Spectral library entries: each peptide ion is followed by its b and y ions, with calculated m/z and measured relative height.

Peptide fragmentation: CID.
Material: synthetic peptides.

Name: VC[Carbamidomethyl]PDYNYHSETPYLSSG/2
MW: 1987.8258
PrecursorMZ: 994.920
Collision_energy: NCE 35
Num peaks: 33
357.159 4 b3
363.187 5 y4
472.186 3 b4
623.304 318 y6
633.248 5 b10++
635.249 48 b5
683.772 12 b11++
724.351 34 y7
732.298 41 b12++
749.292 27 b6
759.331 3 y13++
813.830 76 b13++
816.844 11 y14++
853.394 17 y8
865.371 999 y15++
870.372 519 b14++
912.356 52 b7
913.888 242 b15++
940.426 83 y9
945.386 43 y16++
957.404 159 b16++
1049.415 26 b8
1077.485 91 y10
1136.447 20 b9
1240.548 18 y11
1265.489 102 b10
1354.591 65 y12
1366.537 535 b11
1463.590 5 b12
1517.654 49 y13
1626.653 91 b13
1729.734 240 y15
1739.737 59 b14

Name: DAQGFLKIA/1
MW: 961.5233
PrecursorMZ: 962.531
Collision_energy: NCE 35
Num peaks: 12
315.130 6 b3
331.234 22 y3
372.151 10 b4
444.318 29 y4
519.220 88 b5
591.386 7 y5
632.304 247 b6
648.408 28 y6
760.399 84 b7
776.466 40 y7
847.504 140 y8
873.483 999 b8

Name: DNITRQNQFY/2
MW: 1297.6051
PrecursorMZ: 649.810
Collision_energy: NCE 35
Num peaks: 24
182.081 2 y1
230.077 32 b2
329.150 226 y2
343.161 30 b3
421.709 20 b7++
428.209 7 y6++
444.209 40 b4
457.208 27 y3
478.733 16 y7++
485.739 87 b8++
535.275 55 y8++
559.273 999 b9++
571.251 126 y4
592.296 58 y9++
600.310 127 b5
699.310 42 y5
728.369 128 b6
842.411 76 b7
855.411 68 y6
956.458 106 y7
970.470 363 b8
1069.542 14 y8
1117.538 48 b9
1183.585 1 y9

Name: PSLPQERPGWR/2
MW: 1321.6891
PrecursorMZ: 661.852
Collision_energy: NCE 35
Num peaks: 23
298.176 23 b3
336.190 29 y5++
361.198 8 y2
395.229 8 b4
400.712 14 y6++
418.220 16 y3
453.246 23 b8++
481.756 2 b9++
513.267 124 y8++
515.273 220 y4
523.287 23 b5
569.809 51 y9++
574.796 7 b10++
613.325 44 y10++
652.330 999 b6
671.374 62 y5
800.416 8 y6
808.431 81 b7
905.484 9 b8
962.505 10 b9
1025.528 33 y8
1138.612 4 y9
1148.585 77 b10

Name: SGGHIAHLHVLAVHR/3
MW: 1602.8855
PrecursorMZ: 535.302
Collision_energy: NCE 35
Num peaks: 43
156.593 2 y2++
175.119 65 y1
202.082 4 b3
206.127 1 y3++
226.616 2 b5++
241.645 2 y4++
262.135 1 b6++
298.187 10 y5++
312.178 49 y2
330.664 18 b7++
339.141 131 b4
347.722 28 y6++
387.206 35 b8++
411.246 141 y3
416.251 285 y7++
452.225 160 b5
455.736 736 b9++
472.793 194 y8++
482.283 471 y4
505.270 930 b10++
523.262 120 b6
541.323 30 y9++
561.812 310 b11++
576.841 585 y10++
595.367 999 y5
597.331 329 b12++
633.383 559 y11++
646.865 95 b13++
660.321 139 b7
694.436 627 y6
701.913 91 y12++
715.394 164 b14++
730.423 64 y13++
758.934 18 y14++
773.405 314 b8
831.495 125 y7
910.464 53 b9
944.579 24 y8
1009.533 6 b10
1081.638 1 y9
1122.617 2 b11
1193.654 1 b12
1292.722 23 b13

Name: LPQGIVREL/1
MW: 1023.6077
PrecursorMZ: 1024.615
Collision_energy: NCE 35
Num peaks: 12
339.203 5 b3
396.224 68 b4
417.246 18 y3
509.308 90 b5
516.314 14 y4
608.377 137 b6
629.398 14 y5
686.420 232 y6
764.478 281 b7
814.478 126 y7
893.520 320 b8
911.531 999 y8

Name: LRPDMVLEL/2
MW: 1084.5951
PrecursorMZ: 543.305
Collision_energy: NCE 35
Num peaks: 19
261.145 47 y2
270.192 36 b2
307.160 1 b5++
356.694 16 b6++
367.245 4 b3
374.229 48 y3
413.236 72 b7++
473.297 32 y4
477.758 999 b8++
482.272 5 b4
486.763 26 y8++
604.337 4 y5
613.313 27 b5
712.381 128 b6
719.364 3 y6
816.417 53 y7
825.465 221 b7
954.508 100 b8
972.518 2 y8

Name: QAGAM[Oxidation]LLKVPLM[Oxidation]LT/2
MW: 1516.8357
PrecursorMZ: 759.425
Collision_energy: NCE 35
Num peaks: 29
233.150 18 y2
257.124 3 b3
328.162 23 b4
380.185 47 y3
409.246 3 y7++
475.197 24 b5
493.269 11 y4
513.294 9 b10++
522.330 8 y9++
588.281 62 b6
590.322 999 y5
631.367 21 y11++
643.354 261 b12++
689.390 206 y6
695.396 31 y13++
699.896 571 b13++
701.365 199 b7
817.485 253 y7
829.460 102 b8
928.528 704 b9
930.569 170 y8
1025.581 16 b10
1043.653 93 y9
1138.665 53 b11
1190.689 51 y10
1261.726 8 y11
1285.701 10 b12
1318.747 32 y12
1389.784 2 y13

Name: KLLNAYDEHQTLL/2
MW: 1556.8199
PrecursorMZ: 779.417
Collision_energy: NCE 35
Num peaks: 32
242.186 11 b2
245.186 7 y2
346.234 8 y3
352.211 1 b6++
355.270 28 b3
370.701 1 y6++
428.214 1 y7++
469.313 19 b4
474.245 30 b8++
474.292 30 y4
540.350 51 b5
542.775 84 b9++
545.264 6 y9++
606.804 537 b10++
611.351 85 y5
657.328 901 b11++
658.828 31 y11++
703.414 88 b6
713.870 999 b12++
740.394 144 y6
818.441 368 b7
855.421 71 y7
947.483 95 b8
1018.484 105 y8
1084.542 274 b9
1089.521 64 y9
1203.564 78 y10
1212.601 105 b10
1313.648 17 b11
1316.648 77 y11
1426.733 1 b12
1429.732 49 y12